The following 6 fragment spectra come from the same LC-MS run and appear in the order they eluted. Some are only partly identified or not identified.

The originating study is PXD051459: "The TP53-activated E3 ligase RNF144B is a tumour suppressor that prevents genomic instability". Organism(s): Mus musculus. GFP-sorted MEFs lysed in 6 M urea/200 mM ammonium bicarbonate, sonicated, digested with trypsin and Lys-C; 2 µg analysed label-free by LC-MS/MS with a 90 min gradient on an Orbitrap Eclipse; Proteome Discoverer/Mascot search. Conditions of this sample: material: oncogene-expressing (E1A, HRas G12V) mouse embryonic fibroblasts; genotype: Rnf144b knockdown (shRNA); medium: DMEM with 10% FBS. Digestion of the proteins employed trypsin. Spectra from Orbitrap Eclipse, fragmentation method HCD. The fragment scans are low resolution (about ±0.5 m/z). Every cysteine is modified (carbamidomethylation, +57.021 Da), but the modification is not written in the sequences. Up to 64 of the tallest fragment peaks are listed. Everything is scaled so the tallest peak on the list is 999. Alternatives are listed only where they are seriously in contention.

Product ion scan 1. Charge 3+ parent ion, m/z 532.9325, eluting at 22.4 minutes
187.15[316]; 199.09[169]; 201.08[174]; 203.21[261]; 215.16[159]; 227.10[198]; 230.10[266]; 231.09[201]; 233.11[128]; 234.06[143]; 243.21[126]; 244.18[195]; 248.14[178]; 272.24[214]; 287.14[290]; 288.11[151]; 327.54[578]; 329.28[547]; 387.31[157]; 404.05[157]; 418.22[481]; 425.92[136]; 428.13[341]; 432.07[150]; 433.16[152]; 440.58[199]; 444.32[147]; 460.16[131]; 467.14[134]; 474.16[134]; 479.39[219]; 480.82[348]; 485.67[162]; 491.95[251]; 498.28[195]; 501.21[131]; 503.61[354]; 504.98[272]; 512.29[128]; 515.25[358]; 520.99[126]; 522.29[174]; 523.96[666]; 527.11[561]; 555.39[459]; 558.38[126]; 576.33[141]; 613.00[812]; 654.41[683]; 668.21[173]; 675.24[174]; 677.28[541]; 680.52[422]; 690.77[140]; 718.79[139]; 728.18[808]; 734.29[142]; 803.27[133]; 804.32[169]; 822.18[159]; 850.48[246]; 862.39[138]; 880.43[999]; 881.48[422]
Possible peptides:
* AATEDTKPEPEVPGR [secure]
Assignments: 244.18 b3, 329.28 y3, 428.13 y4, 504.98 y9^2, 520.99 b10^2, 527.11 precursor-H2O^3, 555.39 y10^2, 613.00 y11^2, 654.41 y6, 677.28 y12^2, 728.18 y13^2, 880.43 y8, 881.48 y8 13C

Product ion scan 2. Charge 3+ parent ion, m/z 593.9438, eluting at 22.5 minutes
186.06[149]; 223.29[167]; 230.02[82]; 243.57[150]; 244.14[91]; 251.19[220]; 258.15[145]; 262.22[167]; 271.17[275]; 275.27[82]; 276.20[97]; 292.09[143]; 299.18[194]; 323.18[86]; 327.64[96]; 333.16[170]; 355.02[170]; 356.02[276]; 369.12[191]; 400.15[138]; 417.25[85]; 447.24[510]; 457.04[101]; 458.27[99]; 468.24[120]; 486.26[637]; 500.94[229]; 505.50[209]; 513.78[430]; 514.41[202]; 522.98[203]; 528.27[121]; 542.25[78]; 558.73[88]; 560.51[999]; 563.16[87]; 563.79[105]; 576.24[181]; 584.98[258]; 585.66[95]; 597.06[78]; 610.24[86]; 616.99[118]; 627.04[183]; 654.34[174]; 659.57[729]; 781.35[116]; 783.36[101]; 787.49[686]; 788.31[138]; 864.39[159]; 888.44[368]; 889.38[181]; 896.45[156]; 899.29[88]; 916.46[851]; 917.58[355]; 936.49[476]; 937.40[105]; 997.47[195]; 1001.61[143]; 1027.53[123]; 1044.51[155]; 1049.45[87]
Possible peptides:
* RSNQPAETDSMSLSEK [probable]
Assignments: 244.14 b2, 258.15 y2-H2O, 276.20 y2, 327.64 b6^2, 468.24 b4-H2O, 486.26 b4, 563.16 y5, 563.79 y10^2, 654.34 b6, 781.35 y7, 783.36 b7, 896.45 y8, 997.47 y9

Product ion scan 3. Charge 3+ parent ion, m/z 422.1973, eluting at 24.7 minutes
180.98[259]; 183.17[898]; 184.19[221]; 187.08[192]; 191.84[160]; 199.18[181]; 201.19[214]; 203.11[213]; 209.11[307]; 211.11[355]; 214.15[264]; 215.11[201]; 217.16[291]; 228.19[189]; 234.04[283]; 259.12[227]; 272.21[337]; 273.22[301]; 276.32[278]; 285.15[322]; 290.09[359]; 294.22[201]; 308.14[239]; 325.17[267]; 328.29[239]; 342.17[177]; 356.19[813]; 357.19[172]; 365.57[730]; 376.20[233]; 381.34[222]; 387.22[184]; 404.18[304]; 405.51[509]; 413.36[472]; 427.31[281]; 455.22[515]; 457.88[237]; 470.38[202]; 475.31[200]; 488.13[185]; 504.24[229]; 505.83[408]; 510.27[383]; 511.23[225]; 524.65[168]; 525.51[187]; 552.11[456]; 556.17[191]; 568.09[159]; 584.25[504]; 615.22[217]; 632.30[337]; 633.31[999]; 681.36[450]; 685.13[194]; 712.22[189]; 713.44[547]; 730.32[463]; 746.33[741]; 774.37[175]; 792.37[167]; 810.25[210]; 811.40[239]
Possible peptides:
* RQAVEEMMDR [secure]
Assignments: 211.11 y3^2, 228.19 b4^2, 285.15 b2, 290.09 y2, 356.19 b3, 405.51 y6^2, 455.22 b4 or y7^2, 488.13 b8^2, 552.11 y4, 584.25 b5, 681.36 y5, 713.44 b6, 810.25 y6

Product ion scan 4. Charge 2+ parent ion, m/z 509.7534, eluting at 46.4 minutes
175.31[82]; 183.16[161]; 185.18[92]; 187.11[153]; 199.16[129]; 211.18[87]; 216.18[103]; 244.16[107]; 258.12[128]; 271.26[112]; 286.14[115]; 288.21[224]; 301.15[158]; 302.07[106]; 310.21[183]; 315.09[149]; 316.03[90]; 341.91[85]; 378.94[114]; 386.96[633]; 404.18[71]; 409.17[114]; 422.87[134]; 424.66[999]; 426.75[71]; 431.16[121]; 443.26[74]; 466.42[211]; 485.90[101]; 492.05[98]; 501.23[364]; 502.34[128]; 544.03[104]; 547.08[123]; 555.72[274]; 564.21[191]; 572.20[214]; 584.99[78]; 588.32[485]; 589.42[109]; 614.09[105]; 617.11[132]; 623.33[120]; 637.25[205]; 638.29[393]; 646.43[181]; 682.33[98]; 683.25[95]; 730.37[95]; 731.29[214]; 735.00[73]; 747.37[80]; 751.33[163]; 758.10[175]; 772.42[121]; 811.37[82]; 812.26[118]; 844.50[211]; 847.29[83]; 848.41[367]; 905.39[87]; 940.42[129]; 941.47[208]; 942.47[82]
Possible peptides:
* IASDCSLPR [probable]
Assignments: 175.31 y1, 185.18 b2, 244.16 a3, 386.96 b4, 501.23 precursor-H2O^2, 547.08 b5, 747.37 y6 or b7, 844.50 b8, 905.39 y8

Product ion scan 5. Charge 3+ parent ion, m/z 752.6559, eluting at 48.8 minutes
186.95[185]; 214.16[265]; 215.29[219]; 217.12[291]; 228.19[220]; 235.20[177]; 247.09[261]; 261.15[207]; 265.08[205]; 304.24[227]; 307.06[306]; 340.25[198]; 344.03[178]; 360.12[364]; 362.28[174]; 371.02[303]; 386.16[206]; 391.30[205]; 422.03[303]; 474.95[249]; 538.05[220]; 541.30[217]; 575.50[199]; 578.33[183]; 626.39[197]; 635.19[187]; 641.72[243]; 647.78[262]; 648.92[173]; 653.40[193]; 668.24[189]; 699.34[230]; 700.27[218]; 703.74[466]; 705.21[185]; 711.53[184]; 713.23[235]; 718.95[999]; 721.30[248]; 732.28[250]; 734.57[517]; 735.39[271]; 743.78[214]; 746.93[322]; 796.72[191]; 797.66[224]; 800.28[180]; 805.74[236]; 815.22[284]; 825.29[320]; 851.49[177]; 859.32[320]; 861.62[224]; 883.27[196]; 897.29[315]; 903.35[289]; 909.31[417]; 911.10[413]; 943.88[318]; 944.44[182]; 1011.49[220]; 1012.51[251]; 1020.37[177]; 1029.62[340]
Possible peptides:
* TPGDYISLDVNHSCSTSDCK [favoured]
Assignments: 307.06 y2, 371.02 b4, 422.03 y3, 541.30 y9^2, 647.78 y11^2 or b12-H2O^2, 705.21 y12^2, 718.95 y19^3, 746.93 precursor-H2O^3, 805.74 y14^2, 943.88 y16^2, 944.44 y8 or b9-H2O, 1029.62 y18^2

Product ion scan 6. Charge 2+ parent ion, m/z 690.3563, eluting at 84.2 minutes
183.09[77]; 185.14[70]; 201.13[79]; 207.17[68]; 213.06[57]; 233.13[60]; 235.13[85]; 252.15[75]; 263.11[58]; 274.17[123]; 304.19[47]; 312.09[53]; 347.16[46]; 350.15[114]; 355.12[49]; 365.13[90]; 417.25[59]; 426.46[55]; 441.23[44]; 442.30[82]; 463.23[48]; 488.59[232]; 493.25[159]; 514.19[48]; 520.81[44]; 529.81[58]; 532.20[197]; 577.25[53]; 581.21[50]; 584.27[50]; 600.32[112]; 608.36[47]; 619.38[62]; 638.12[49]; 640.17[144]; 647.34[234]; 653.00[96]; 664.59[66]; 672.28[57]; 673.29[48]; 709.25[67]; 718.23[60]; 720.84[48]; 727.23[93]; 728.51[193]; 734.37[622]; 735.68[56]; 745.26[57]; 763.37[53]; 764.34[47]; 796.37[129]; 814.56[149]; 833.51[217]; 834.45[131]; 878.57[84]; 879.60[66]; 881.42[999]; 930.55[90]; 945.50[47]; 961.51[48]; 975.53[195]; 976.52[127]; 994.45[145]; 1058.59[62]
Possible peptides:
* [Gln->pyro-Glu]-QSWGPLGAPTQVR [uncertain]
Assignments: 274.17 y2, 365.13 y7^2, 442.30 b4, 600.32 y5, 709.25 b7, 728.51 y7, 763.37 b8-NH3, 961.51 b10-NH3